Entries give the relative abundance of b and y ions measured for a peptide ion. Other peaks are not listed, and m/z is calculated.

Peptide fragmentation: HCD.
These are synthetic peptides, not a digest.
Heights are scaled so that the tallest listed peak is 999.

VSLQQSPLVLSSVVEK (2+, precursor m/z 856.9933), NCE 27
[147.113, 38] (y1)
[187.108, 70] (b2)
[276.155, 70] (y2)
[300.192, 41] (b3)
[375.224, 119] (y3)
[428.250, 211] (b4)
[474.292, 37] (y4)
[535.826, 46] (y10 2+)
[556.309, 157] (b5)
[561.324, 76] (y5)
[579.342, 21] (y11 2+)
[643.341, 148] (b6)
[648.356, 242] (y6)
[707.401, 107] (y13 2+)
[740.394, 9] (b7)
[761.440, 332] (y7)
[763.943, 84] (y14 2+)
[807.459, 20] (y15 2+)
[853.478, 35] (b8)
[860.509, 118] (y8)
[952.546, 43] (b9)
[973.593, 35] (y9)
[1065.630, 28] (b10)
[1070.646, 999] (y10)
[1157.678, 679] (y11)
[1239.694, 5] (b12)
[1285.736, 399] (y12)
[1338.763, 6] (b13)
[1413.795, 65] (y13)
[1437.831, 8] (b14)
[1526.879, 9] (y14)

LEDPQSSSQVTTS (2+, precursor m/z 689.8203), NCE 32
[106.050, 64] (y1)
[207.098, 999] (y2)
[243.134, 587] (b2)
[308.145, 274] (y3)
[358.161, 590] (b3)
[583.272, 297] (b5)
[670.304, 253] (b6)
[757.336, 200] (b7)
[796.368, 76] (y8)
[844.368, 93] (b8)
[972.427, 434] (b9)
[1021.480, 68] (y10)
[1071.495, 221] (b10)
[1172.543, 94] (b11)

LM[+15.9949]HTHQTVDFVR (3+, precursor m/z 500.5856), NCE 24
[175.119, 56] (y1)
[261.127, 182] (b2)
[268.645, 7] (y4 2+)
[274.187, 27] (y2)
[318.179, 21] (y5 2+)
[318.650, 70] (b5 2+)
[382.679, 372] (b6 2+)
[398.186, 50] (b3)
[421.256, 159] (y3)
[432.732, 109] (y7 2+)
[433.203, 303] (b7 2+)
[482.737, 168] (b8 2+)
[499.233, 37] (b4)
[536.283, 445] (y4)
[540.251, 129] (b9 2+)
[551.786, 214] (y9 2+)
[613.785, 31] (b10 2+)
[620.315, 999] (y10 2+)
[635.351, 240] (y5)
[663.319, 13] (b11 2+)
[693.833, 209] (y11 2+)
[736.399, 251] (y6)
[764.351, 14] (b6)
[864.457, 49] (y7)
[1001.516, 25] (y8)
[1102.564, 3] (y9)

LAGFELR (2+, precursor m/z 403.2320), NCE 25
[175.119, 25] (y1)
[185.128, 242] (b2)
[242.150, 30] (b3)
[282.661, 12] (y4 2+)
[288.203, 76] (y2)
[311.171, 4] (y5 2+)
[346.690, 13] (y6 2+)
[389.218, 2] (b4)
[417.246, 62] (y3)
[518.261, 2] (b5)
[564.314, 55] (y4)
[621.336, 999] (y5)
[692.373, 533] (y6)

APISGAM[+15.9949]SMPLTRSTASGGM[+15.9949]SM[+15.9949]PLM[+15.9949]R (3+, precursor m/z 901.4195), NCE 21
[169.097, 488] (b2)
[175.119, 117] (y1)
[282.181, 468] (b3)
[369.213, 304] (b4)
[497.272, 327] (b6)
[532.291, 252] (y4)
[644.307, 114] (b7)
[759.376, 148] (b15 2+)
[765.347, 113] (y14 2+)
[794.895, 140] (b16 2+)
[838.411, 151] (b17 2+)
[862.380, 280] (b9)
[895.432, 798] (b19 2+)
[920.939, 999] (y17 2+)
[1029.976, 310] (y19 2+)
[1085.984, 160] (b22 2+)
[1103.493, 513] (y20 2+)
[1114.469, 137] (y10)
[1139.012, 137] (y21 2+)
[1167.523, 504] (y22 2+)
[1211.039, 841] (y23 2+)
[1267.581, 181] (y24 2+)

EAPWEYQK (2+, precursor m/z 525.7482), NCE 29
[147.113, 45] (y1)
[201.087, 35] (b2)
[275.171, 19] (y2)
[284.142, 79] (y4 2+)
[377.182, 2] (y5 2+)
[425.708, 999] (y6 2+)
[438.235, 78] (y3)
[461.227, 13] (y7 2+)
[567.277, 138] (y4)
[753.357, 175] (y5)
[850.409, 197] (y6)
[921.446, 3] (y7)

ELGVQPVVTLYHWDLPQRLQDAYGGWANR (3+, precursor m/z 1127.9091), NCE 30
[175.119, 51] (y1)
[243.134, 165] (b2)
[300.155, 542] (b3)
[399.224, 350] (b4)
[527.282, 235] (b5)
[624.335, 29] (b6)
[660.321, 35] (y6)
[723.404, 50] (b7)
[816.406, 160] (y14 2+)
[822.472, 33] (b8)
[872.948, 392] (y15 2+)
[894.422, 434] (y8)
[930.461, 88] (y16 2+)
[1023.501, 148] (y17 2+)
[1092.030, 207] (y18 2+)
[1173.562, 174] (y19 2+)
[1230.104, 85] (y20 2+)
[1280.628, 244] (y21 2+)
[1330.162, 160] (y22 2+)
[1379.696, 88] (y23 2+)
[1406.692, 48] (y12)
[1428.222, 999] (y24 2+)
[1492.252, 152] (y25 2+)
[1744.888, 46] (y15)